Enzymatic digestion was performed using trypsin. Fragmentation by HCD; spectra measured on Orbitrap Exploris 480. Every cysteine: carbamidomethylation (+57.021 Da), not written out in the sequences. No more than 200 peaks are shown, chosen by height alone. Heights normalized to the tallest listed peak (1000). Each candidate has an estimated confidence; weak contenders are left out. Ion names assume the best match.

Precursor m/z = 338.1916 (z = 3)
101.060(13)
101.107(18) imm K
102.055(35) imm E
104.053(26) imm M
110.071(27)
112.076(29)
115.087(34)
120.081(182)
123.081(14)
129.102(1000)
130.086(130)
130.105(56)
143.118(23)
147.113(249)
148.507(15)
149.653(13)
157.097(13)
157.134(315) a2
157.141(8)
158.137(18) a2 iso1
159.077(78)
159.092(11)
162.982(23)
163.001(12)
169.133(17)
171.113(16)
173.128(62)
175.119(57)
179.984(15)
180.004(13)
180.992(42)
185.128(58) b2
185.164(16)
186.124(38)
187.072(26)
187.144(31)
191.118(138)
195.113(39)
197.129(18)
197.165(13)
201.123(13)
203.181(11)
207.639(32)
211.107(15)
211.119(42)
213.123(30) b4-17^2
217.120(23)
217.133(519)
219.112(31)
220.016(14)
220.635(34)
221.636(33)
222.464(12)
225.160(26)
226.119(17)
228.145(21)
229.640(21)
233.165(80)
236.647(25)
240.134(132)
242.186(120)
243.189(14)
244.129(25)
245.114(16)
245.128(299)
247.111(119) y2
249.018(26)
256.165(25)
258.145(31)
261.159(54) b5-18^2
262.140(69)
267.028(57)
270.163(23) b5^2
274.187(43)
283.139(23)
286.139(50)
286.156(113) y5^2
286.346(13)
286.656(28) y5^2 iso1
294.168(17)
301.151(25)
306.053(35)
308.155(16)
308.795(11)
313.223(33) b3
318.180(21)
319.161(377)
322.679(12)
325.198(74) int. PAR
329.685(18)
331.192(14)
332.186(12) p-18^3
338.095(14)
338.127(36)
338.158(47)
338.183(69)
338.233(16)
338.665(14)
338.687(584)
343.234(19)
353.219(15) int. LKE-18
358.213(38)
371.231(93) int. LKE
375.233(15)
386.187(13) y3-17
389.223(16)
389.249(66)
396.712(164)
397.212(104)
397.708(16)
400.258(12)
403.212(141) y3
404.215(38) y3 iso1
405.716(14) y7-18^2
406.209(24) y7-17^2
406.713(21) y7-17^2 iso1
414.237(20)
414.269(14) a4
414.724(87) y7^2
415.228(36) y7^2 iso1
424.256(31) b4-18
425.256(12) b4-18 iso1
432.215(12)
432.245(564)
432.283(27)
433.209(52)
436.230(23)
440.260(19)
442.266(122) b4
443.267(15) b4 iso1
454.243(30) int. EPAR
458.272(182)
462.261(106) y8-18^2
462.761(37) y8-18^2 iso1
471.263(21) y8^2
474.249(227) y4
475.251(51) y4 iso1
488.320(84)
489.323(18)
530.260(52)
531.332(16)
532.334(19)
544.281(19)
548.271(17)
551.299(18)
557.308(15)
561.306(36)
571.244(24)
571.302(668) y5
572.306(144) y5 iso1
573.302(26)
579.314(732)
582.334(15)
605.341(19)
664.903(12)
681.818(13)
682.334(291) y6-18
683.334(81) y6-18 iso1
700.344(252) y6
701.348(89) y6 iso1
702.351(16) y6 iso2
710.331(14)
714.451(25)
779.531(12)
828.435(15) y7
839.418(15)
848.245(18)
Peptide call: ALKEPARPM
Conf.: firm, 99%
Other candidates: none found
Elemental formula: C44H77N13O12S; Calculated mass: 1011.5535 Da; Precursor mass error: -0.6 ppm; Explained intensity: 31%; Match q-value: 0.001; Neutral mass: 1011.553 Da; Peptide ends: one end was not made by the enzyme; Residues whose order the peaks leave open: P8-M9